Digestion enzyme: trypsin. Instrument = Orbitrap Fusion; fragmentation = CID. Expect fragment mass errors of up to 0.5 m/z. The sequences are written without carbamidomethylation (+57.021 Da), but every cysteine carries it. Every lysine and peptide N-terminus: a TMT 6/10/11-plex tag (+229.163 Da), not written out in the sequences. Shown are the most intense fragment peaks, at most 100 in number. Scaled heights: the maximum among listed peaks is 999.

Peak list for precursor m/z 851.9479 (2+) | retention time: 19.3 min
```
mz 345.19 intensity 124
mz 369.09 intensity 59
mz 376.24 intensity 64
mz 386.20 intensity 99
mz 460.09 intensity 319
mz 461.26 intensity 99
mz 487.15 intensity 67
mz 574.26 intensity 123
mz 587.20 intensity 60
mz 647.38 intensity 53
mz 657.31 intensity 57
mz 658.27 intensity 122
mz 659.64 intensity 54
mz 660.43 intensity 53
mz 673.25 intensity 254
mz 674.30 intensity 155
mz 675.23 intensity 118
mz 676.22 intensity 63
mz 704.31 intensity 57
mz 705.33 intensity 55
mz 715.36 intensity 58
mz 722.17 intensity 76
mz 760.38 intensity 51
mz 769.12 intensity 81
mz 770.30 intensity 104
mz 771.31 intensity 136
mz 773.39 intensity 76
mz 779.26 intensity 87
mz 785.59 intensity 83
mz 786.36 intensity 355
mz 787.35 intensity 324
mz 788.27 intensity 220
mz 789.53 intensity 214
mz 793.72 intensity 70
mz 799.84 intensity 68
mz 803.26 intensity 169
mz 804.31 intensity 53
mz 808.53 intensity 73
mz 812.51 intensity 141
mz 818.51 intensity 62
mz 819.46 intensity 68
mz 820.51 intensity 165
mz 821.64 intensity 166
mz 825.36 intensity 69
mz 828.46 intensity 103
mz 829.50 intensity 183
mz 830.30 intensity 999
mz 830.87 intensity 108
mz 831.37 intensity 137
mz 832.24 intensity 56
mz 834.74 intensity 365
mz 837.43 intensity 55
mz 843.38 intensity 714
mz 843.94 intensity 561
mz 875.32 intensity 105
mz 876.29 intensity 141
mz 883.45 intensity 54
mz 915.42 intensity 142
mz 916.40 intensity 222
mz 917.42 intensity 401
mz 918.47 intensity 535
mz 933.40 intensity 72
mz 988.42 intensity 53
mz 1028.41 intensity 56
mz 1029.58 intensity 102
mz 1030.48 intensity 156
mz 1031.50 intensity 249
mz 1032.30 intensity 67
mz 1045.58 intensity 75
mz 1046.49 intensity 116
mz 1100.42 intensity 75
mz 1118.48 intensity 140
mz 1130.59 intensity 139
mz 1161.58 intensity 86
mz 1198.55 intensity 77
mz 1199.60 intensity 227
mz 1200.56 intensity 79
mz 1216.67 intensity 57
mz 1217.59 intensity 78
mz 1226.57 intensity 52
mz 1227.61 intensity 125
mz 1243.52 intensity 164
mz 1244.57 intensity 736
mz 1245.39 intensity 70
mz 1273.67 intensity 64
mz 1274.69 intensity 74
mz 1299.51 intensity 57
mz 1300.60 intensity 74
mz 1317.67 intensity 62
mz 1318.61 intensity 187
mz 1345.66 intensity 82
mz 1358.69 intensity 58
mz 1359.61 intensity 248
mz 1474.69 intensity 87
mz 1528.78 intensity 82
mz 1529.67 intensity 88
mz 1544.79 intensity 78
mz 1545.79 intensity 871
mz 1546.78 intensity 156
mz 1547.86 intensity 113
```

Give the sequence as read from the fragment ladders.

Taking the precursor at m/z 851.9479 with its charge of 2+, we get a neutral mass of 1701.881 Da.

y ladder, starting at 19.018 for water plus a proton, read from the C-terminus:
y 386.20: +367.18 = a gap, not read here
y 487.15: +100.95 = T
y 673.25: +186.10 = tentatively W, or A + D, or E + G, or S + V, order unknown
y 786.36: +113.11 = L/I
y 915.42: +129.06 = E
y 1028.41: +112.99 = L/I
y 1243.52: +215.11 = tentatively N + T, or Q + S, order unknown
y 1358.69: +115.17 = D
Whole peptide (MH+) minus the last y ion: 344.20 = D with the terminal +229.16

From the N-terminus, the b series, with one proton (1.007) as its origin:
b1 345.19: +344.18 = D with the terminal +229.16
b2 460.09: +114.90 = D
b3 574.26: +114.17 = N
b4 675.23: +100.97 = T
b5 788.27: +113.04 = L/I
b6 917.42: +129.15 = E
b7 1030.48: +113.06 = L/I
b 1216.67: +186.19 = tentatively W, or A + D, or E + G, or S + V, order unknown
b 1317.67: +101.00 = T
b 1528.78: +211.11 = tentatively N + P, order unknown
The last b ion falls 156.10 short of MH+ minus water, which corresponds to R

These steps get as far as DDNTLEL<gap 186.19>T<gap 211.11>R, leaving the gaps open. Mass does not tell L from I, so L stands for either.

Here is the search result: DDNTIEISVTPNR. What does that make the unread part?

SV weighs 186.100, for the gap of 186.19.
PN weighs 211.096, for the gap of 211.11.
The whole peptide comes to 1701.874 Da, against 1701.881 measured.

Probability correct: 0.99
Identified fragments: 345.19 is b1; 369.09 is y3-NH3; 386.20 is y3; 460.09 is b2; 461.26 is b2 13C; 487.15 is y4; 574.26 is b3; 657.31 is b4-H2O; 658.27 is b4-NH3; 673.25 is y6; 675.23 is b4; 676.22 is b4 13C; 760.38 is a5; 770.30 is b5-H2O; 771.31 is b5-NH3; 786.36 is y7; 788.27 is b5; 915.42 is y8; 917.42 is b6; 1028.41 is y9; 1030.48 is b7; 1100.42 is b8-NH3; 1198.55 is b9-H2O; 1216.67 is b9; 1226.57 is y11-NH3; 1243.52 is y11; 1299.51 is b10-H2O; 1300.60 is b10-NH3; 1317.67 is b10; 1358.69 is y12; 1528.78 is b12; 1529.67 is b12 13C